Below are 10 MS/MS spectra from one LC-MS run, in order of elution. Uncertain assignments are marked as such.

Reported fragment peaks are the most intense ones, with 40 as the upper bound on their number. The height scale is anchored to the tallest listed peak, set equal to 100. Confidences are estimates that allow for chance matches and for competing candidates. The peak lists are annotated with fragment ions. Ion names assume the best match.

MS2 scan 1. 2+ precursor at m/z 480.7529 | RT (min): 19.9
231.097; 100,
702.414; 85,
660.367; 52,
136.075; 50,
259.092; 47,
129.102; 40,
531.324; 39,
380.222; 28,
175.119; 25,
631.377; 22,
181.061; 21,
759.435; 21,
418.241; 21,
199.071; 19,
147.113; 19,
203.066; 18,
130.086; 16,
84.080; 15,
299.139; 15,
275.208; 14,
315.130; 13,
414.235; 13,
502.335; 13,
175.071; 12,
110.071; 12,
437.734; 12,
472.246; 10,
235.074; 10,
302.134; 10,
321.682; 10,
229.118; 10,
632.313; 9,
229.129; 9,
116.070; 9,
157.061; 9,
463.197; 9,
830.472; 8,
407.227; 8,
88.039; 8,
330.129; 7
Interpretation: unknown

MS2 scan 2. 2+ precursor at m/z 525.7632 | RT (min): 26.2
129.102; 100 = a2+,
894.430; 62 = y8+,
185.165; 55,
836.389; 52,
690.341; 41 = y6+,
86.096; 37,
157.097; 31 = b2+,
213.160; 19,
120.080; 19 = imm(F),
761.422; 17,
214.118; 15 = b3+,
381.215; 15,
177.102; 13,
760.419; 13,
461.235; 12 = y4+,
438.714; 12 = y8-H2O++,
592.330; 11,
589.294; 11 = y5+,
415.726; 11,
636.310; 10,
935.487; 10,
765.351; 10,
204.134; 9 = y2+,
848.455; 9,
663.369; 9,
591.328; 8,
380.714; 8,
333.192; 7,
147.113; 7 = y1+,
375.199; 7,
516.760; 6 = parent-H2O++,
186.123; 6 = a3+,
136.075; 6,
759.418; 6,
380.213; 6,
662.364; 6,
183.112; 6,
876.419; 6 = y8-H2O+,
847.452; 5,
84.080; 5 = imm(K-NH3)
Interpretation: GVGFTQNE[+14.0157]GK (fairly high)
Mods: methylation on E8
Bonds covered: 7 of 9

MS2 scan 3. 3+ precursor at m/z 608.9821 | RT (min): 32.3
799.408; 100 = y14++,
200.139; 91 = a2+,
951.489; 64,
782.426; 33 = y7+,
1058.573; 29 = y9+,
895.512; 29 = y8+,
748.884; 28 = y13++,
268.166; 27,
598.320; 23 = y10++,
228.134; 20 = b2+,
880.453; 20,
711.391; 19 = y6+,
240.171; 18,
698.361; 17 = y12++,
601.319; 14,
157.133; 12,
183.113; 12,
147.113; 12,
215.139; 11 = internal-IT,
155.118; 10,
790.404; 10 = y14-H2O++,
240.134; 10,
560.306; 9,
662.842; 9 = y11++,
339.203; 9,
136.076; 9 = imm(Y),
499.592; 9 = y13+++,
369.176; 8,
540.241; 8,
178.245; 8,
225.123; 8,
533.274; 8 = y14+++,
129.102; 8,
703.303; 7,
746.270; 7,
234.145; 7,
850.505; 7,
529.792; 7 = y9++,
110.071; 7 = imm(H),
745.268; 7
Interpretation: NITTAEHYLAGIH[+57.0215]ATR (medium)

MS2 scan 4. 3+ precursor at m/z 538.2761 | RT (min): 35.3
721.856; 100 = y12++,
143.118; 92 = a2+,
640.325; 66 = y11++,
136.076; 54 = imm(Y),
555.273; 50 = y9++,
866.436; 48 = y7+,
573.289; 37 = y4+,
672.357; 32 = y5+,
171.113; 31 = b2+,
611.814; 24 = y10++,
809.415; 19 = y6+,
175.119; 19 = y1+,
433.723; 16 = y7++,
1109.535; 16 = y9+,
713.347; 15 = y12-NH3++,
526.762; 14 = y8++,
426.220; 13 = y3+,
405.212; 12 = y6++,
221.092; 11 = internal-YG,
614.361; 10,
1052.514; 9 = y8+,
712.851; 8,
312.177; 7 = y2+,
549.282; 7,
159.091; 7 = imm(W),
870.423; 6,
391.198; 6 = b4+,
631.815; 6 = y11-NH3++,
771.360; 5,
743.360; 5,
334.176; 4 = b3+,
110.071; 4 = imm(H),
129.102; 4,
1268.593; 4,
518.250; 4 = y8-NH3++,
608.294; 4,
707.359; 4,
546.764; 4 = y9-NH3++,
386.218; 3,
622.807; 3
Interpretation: AVYGLGWGHVFNHR (high)
Mods: none
Bonds covered: 12 of 13

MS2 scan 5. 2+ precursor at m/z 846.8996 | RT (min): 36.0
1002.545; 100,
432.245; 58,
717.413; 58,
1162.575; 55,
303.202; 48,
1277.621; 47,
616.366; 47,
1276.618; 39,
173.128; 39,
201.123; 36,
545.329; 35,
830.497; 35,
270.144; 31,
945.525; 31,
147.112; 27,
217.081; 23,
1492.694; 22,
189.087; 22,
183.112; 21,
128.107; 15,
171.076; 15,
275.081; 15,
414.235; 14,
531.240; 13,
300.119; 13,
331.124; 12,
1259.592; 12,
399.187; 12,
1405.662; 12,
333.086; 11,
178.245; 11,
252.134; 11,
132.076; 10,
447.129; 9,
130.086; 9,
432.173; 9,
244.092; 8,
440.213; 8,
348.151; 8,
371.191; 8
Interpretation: none found

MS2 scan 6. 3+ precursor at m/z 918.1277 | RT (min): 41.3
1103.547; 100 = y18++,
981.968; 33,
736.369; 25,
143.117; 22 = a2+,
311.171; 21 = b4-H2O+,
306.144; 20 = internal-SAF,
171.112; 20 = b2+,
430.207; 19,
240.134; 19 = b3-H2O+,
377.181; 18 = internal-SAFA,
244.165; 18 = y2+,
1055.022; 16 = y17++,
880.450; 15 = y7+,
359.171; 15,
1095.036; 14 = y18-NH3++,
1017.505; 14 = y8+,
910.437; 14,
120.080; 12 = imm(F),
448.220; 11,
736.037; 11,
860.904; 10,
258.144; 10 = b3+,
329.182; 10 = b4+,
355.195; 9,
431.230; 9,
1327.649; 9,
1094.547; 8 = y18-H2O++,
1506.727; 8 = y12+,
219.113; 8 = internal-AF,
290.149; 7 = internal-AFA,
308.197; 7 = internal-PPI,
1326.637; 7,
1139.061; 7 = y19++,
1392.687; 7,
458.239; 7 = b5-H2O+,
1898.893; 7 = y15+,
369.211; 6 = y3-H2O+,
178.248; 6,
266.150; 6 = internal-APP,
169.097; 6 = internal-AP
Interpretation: AVSAFAPPIYTQDFNLHHQEVE[+14.0157]PK (very low); else AVSAFAPPIYTQDFNLHHQE[+14.0157]VEPK (very low)

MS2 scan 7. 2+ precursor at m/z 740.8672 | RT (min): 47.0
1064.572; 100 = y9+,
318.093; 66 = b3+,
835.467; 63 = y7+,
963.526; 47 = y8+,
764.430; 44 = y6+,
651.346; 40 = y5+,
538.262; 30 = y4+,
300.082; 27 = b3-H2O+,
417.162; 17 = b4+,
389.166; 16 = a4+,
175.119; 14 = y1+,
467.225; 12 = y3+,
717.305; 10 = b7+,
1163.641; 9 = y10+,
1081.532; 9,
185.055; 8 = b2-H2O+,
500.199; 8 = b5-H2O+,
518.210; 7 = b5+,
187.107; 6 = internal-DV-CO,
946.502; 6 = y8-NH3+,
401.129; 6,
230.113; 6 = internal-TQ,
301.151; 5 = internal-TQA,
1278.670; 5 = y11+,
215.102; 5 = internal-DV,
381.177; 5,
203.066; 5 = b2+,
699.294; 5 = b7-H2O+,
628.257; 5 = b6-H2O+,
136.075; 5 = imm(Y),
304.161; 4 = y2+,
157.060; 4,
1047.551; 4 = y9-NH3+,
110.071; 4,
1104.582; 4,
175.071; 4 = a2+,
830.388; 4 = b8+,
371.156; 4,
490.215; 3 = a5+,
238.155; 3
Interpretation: N[+0.9840]SDVTQAIIAYER (high)
Mods: deamidation on N1
Bonds covered: 11 of 12

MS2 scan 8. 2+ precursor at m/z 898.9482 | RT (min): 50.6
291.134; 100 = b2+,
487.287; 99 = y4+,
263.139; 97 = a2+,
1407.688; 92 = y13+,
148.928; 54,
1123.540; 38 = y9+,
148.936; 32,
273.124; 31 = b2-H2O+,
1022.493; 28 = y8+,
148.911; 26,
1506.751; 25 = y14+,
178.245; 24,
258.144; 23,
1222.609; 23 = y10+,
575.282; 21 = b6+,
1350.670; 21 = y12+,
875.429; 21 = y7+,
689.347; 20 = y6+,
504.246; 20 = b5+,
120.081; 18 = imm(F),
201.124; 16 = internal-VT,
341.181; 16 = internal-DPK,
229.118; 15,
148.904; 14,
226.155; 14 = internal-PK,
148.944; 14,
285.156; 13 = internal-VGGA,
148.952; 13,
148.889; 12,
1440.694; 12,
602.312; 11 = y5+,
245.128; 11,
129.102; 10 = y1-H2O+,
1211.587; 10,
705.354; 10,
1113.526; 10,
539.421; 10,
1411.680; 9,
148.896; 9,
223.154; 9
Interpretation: [+42.0106]-TFVGGAVTFWSDPKDK (medium)

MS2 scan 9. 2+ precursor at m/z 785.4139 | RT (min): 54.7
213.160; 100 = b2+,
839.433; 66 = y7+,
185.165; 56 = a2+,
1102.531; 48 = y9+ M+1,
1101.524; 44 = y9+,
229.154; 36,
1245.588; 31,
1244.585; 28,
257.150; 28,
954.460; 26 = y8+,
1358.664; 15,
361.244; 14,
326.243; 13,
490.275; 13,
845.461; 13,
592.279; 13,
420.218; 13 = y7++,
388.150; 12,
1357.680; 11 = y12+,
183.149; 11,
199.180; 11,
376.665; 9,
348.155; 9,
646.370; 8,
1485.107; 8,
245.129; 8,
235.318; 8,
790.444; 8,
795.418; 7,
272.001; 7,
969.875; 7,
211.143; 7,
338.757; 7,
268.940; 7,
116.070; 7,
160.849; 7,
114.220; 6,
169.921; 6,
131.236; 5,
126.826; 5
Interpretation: IVGAKFN[+0.9840]C[+57.0215]AYAKAR (low)

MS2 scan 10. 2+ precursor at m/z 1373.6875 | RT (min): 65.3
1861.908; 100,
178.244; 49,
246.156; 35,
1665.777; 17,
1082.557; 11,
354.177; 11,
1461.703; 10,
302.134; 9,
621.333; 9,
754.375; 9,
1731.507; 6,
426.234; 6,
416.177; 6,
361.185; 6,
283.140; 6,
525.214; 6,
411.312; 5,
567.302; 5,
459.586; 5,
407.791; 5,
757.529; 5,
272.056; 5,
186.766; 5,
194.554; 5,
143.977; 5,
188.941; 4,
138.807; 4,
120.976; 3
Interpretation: unknown

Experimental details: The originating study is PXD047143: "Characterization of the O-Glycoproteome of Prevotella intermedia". The material is from Prevotella intermedia ATCC 25611 = DSM 20706. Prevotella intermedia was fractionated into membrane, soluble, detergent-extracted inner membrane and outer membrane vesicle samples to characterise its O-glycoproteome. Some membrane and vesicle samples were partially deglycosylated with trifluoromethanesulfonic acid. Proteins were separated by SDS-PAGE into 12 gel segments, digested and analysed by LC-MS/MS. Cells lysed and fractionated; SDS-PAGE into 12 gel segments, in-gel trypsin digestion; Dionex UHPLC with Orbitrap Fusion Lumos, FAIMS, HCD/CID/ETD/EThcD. The sample: strain: ATCC 25611. Proteins were cut into peptides with trypsin. Data were collected on Orbitrap Fusion Lumos.